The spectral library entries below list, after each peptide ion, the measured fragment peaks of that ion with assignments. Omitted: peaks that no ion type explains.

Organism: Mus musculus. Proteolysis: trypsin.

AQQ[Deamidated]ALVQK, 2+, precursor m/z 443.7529
  129.102 : 10000 (y1-18)
  687.401 : 7271 (y6)
  183.076 : 6509 (b2-17)
  200.102 : 5991 (b2)
  147.113 : 4316 (y1)
  258.143 : 3899 (y2-17)
  275.171 : 3545 (y2)
  374.239 : 2991 (y3)
  558.362 : 2737 (y5)
  130.086 : 2678 (y1-17)
  798.435 : 2607 (y7-17)
  314.171 : 2255 (internal-Q[Deamidated]AL)
  101.071 : 2225 (imm(Q))
  244.165 : 2085 (y4^2+)
  257.160 : 1930 (y2-18)
  487.322 : 1617 (y4)
  172.108 : 1217 (a2)
  329.145 : 1002 (b3)
  312.117 : 952 (b3-17)
Chance of being right: 0.99

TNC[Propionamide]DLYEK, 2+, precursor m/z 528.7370
  841.374 : 10000 (y6)
  129.102 : 8140 (y1-18)
  147.113 : 7793 (y1)
  439.218 : 6499 (y3)
  136.076 : 6230 (imm(Y))
  552.303 : 5327 (y4)
  258.145 : 5156 (y2-18)
  667.330 : 5117 (y5)
  216.098 : 4983 (b2)
  276.155 : 4666 (y2)
  130.086 : 4438 (y1-17)
  403.162 : 4111 (internal-C[Propionamide]DL)
  938.390 : 3025 (y7-17)
  955.418 : 3008 (y7)
  290.080 : 2598 (internal-C[Propionamide]D)
  199.071 : 2559 (b2-17)
  188.102 : 1753 (a2)
  488.141 : 1614 (b4-17)
  198.087 : 1411 (b2-18)
  102.055 : 1251 (imm(E))
  293.113 : 1186 (internal-YE)
  289.095 : 959 (internal-NC[Propionamide])
  566.230 : 947 (internal-C[Propionamide]DLY)
  478.212 : 907 (y7^2+)
  404.123 : 865 (internal-NC[Propionamide]D)
  421.194 : 854 (y6^2+)
  520.224 : 848 (parent-17^2+)
Chance of being right: 0.90

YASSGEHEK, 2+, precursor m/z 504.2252
  136.076 : 10000 (imm(Y))
  207.113 : 5513 (a2)
  773.341 : 5342 (y7)
  844.377 : 2438 (y8)
  129.102 : 2345 (y1-18)
  235.107 : 2200 (b2)
  147.113 : 1282 (y1)
  276.155 : 1199 (y2)
  686.304 : 1133 (y6)
  258.144 : 1084 (y2-18)
  599.280 : 916 (y5)
  110.071 : 883 (imm(H))
  413.211 : 867 (y3)
  102.055 : 751 (imm(E))
  130.085 : 747 (y1-17)
  378.166 : 305 (y7-18^2+)
  387.174 : 290 (y7^2+)
  668.305 : 288 (y6-18)
  343.658 : 269 (y6^2+)
  159.075 : 262 (internal-AS)
  411.159 : 258 (internal-SGEH)
Chance of being right: 0.99

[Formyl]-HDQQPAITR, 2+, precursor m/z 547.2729
  557.340 : 10000 (y5)
  538.267 : 5391 (parent-18^2+)
  110.072 : 4622 (imm(H))
  166.061 : 3420 (b1)
  813.456 : 3298 (y7)
  281.088 : 3264 (b2)
  928.482 : 2478 (y8)
  685.399 : 2358 (y6)
  409.146 : 2235 (b3)
  175.119 : 2091 (y1)
  263.077 : 1742 (b2-18)
  537.205 : 1542 (b4)
  796.430 : 1406 (y7-17)
  253.093 : 1208 (a2)
  391.135 : 1144 (b3-18)
  519.195 : 1042 (b4-18)
  668.375 : 1017 (y6-17)
  276.167 : 1010 (y2)
  509.209 : 891 (a4)
  381.150 : 784 (a3)
  138.066 : 775 (a1)
  540.316 : 573 (y5-17)
  259.140 : 489 (y2-17)
  460.287 : 460 (y4)
  911.457 : 435 (y8-17)
  667.388 : 415 (y6-18)
  169.097 : 413 (internal-PA)
  389.249 : 349 (y3)
  282.182 : 289 (internal-PAI)
  158.092 : 287 (y1-17)
  244.091 : 239 (internal-DQ)
  705.294 : 222 (b6)
  215.137 : 217 (internal-IT)
Chance of being right: 0.90